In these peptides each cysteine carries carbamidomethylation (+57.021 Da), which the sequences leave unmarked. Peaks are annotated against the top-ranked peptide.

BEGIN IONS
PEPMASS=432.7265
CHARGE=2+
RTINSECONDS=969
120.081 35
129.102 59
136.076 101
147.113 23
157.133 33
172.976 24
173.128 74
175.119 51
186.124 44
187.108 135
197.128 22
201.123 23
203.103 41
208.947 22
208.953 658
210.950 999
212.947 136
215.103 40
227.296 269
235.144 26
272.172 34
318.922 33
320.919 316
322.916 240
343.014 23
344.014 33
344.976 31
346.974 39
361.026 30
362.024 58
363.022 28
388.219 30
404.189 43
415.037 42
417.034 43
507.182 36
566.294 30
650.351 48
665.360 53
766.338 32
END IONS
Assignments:
y2 +PS: 203.103
y4 +GK: 388.219
y6 +YV: 650.351
b2 +DV: 215.103
y5-18^2: 235.144
a2: 187.108
imm(Y): 136.076
Sequence: DVYVGKPS, probability 30%

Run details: Source species: Homo sapiens. The peptides come from proteins digested with trypsin. The measurements used Orbitrap Exploris 480 as the mass spectrometer and HCD for fragmentation.